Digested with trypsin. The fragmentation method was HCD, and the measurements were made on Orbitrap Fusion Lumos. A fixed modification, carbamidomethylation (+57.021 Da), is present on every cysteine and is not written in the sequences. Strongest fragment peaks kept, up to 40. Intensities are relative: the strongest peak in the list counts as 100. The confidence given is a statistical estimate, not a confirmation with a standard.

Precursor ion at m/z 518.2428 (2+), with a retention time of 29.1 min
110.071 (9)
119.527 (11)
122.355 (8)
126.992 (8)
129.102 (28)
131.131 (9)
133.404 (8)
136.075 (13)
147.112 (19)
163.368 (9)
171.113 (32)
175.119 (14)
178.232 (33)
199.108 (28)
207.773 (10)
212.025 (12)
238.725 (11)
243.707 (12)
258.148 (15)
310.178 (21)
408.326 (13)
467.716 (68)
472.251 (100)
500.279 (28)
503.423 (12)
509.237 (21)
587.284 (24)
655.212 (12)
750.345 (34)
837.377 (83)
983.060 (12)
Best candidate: TPSYDPAER
Match confidence: very strong
Formula: C44H66N12O17; Error: +4.0 ppm; Matched intensity: 60%; Cleavages seen: 6 of 8; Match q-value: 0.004
Fragment ions:
110.071 (9) ?
119.527 (11) ?
122.355 (8) ?
126.992 (8) ?
129.102 (28) ?
131.131 (9) ?
133.404 (8) ?
136.075 (13) Y immonium
147.112 (19) ?
163.368 (9) ?
171.113 (32) a2
175.119 (14) y1
178.232 (33) ?
199.108 (28) b2
207.773 (10) ?
212.025 (12) ?
238.725 (11) ?
243.707 (12) ?
258.148 (15) a3
310.178 (21) ?
408.326 (13) ?
467.716 (68) y8 2+
472.251 (100) y4
500.279 (28) ?
503.423 (12) ?
509.237 (21) p-H2O 2+
587.284 (24) y5
655.212 (12) ?
750.345 (34) y6
837.377 (83) y7
983.060 (12) ?